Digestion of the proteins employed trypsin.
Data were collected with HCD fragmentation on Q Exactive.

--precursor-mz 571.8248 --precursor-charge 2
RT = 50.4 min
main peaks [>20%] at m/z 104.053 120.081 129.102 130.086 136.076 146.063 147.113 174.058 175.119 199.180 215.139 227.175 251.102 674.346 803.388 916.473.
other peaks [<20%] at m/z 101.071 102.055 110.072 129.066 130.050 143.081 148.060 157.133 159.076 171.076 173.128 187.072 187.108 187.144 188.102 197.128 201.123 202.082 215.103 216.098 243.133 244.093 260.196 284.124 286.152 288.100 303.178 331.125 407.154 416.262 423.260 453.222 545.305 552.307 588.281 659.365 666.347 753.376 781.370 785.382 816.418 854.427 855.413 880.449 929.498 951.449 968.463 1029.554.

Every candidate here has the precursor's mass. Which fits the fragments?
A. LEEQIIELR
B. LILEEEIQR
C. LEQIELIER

LILEEEIQR, candidate B. b and y ions matched in the spectrum: 3 for A, 9 for B and 4 for C.

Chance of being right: 0.99
Ions assigned:
175.119 → y1
303.178 → y2
416.262 → y3
545.305 → y4
674.346 → y5
803.388 → y6
916.473 → y7
1029.554 → y8
227.175 → b2
286.152 → y2-NH3
785.382 → y6-H2O
199.180 → a2
101.071 → imm(Q)
102.055 → imm(E)